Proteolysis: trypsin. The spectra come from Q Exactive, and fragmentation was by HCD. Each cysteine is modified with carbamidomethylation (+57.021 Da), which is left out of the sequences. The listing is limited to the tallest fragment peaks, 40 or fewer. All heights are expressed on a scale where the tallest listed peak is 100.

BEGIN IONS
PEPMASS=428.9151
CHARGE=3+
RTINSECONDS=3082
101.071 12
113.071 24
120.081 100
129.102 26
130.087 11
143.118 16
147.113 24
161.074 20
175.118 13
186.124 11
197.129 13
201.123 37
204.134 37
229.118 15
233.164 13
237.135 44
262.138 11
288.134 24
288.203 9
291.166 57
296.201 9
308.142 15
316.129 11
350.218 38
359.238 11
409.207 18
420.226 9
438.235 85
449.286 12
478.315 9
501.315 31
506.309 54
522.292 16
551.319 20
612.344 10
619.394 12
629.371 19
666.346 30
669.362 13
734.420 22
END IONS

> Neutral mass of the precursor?
By the relation M = (m/z − 1.00728) × 3, M is 1283.723 Da.

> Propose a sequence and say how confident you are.
VHLVGIDIFSGK 99%

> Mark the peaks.
120.081 -> immonium F, 129.102 -> y1-H2O, 130.087 -> y1-NH3, 147.113 -> y1, 186.124 -> y2-H2O, 201.123 -> internal-ID-CO, 204.134 -> y2, 229.118 -> internal-ID, 237.135 -> b2, 291.166 -> y3, 350.218 -> b3, 420.226 -> y4-H2O, 438.235 -> y4, 449.286 -> b4, 478.315 -> a5, 506.309 -> b5, 551.319 -> y5, 619.394 -> b6, 666.346 -> y6, 734.420 -> b7